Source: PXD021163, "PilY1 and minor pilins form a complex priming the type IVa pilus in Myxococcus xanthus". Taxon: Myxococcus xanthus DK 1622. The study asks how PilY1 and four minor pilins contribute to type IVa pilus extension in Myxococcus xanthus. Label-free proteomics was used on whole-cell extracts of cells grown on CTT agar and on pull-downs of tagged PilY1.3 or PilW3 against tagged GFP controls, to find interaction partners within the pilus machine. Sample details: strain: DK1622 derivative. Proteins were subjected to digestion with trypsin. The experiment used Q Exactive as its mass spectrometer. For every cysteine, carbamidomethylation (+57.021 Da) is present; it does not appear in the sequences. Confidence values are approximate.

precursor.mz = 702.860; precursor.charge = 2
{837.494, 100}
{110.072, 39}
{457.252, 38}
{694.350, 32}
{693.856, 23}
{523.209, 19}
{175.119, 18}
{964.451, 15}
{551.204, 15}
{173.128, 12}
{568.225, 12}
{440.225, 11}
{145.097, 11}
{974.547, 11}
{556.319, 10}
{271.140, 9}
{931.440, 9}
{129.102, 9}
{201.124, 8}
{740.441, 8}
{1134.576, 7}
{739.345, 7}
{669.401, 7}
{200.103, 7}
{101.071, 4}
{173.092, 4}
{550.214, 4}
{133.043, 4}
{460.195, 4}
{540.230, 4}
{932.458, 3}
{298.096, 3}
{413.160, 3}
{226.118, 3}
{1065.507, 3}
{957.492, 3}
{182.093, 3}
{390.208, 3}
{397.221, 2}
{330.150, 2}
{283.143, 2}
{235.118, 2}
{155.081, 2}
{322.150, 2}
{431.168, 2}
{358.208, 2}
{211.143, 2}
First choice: QAACHPALVPGQR
How sure: near certain, 99%
Calculated monoisotopic mass: 1403.7092 Da; Share of listed intensity explained: 77%; Organism: Myxococcus xanthus
Annotated peaks: y1 (175.119), y4 (457.252), y5 (556.319), y6 (669.401), y7 (740.441), y8 (837.494), y9 (974.547), y10 (1134.576), b2 (200.103), b3 (271.140), b4 (431.168), b5 (568.225), y4-NH3 (440.225), b2-H2O (182.093), b4-H2O (413.160), b5-H2O (550.214), b5-NH3 (551.204), b9-NH3 (931.440), a1 (101.071), a5 (540.230), prec-H2O++ (693.856), prec-NH3++ (694.350), PG internal (155.081), HP internal (235.118), CH internal (298.096), imm(H) (110.072), imm(C(cam)) (133.043)